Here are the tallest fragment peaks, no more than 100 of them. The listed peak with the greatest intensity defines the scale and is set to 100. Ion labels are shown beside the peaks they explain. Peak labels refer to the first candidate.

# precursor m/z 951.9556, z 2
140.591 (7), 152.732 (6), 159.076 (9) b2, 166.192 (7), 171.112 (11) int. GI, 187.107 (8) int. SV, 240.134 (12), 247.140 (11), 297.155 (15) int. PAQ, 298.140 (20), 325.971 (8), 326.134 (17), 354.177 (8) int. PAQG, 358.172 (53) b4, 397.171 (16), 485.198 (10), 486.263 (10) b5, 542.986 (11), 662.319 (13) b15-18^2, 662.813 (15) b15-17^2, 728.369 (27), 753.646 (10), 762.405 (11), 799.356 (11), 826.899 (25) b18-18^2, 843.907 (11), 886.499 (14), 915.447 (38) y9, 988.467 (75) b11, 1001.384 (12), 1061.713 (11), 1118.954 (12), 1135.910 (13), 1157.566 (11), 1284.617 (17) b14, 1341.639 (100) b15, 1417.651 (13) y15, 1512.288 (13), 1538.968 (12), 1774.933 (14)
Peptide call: SAAQKPSSSGSPAQGIESVD
Confidence: 0.90
Modified residues: none
Monoisotopic mass: 1901.8967 Da
Cleavages seen: 6 of 19
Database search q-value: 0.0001
Measured neutral mass: 1901.897 Da

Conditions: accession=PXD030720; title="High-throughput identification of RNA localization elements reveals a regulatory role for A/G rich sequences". Species of origin: Mus musculus. Conditions of this sample: material: RNA pull-down eluate from differentiated neuronal cell lysate; extract: desthiobiotinylated RNA affinity purification. Proteins were proteolysed with trypsin. The mass spectrometer used for acquisition was Q Exactive HF. Fragment m/z values are singly charged equivalents where a charge could be assigned, and as recorded otherwise.